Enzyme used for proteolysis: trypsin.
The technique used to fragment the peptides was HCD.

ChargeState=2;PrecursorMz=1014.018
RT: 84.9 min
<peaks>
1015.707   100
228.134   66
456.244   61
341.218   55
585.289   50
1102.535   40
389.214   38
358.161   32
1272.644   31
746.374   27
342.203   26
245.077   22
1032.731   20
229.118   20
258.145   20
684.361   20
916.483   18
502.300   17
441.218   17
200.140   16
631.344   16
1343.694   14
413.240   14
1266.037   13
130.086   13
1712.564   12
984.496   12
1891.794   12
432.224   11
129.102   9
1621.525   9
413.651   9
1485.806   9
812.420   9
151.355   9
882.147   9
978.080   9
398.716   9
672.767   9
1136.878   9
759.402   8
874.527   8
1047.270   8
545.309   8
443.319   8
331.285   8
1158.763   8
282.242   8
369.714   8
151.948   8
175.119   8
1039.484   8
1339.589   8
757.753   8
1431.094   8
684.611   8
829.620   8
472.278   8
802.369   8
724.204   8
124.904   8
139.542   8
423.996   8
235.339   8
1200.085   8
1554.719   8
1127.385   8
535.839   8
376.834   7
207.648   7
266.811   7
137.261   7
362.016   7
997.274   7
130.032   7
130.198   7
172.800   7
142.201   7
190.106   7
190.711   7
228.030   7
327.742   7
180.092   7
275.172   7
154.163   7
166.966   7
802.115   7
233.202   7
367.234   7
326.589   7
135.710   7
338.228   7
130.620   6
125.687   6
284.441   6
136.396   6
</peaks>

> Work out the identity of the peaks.
275.172 y2+, 389.214 y3+, 502.300 y4+, 631.344 y5+, 746.374 y6+, 916.483 y8+, 1102.535 y10+, 1272.644 y12+, 1343.694 y13+, 228.134 b2+, 341.218 b3+, 456.244 b4+, 585.289 b5+, 684.361 b6+, 812.420 b8+, 129.102 y1-H2O+, 130.086 y1-NH3+, 258.145 y2-NH3+, 200.140 a2+, 342.203 internal-ILD, 358.161 internal-LDE

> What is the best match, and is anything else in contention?
(+43.01)-AILDEVAGLGEAVDELNQK
Confidence: 0.99

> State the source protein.
Nesprin-1 (SYNE1, Q8NF91), residues 4718 to 4736.

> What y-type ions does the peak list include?
y2, y3, y4, y5, y6, y8, y10, y12 and y13.

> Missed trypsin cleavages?
No missed cleavages.

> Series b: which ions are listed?
b2, b3, b4, b5, b6 and b8.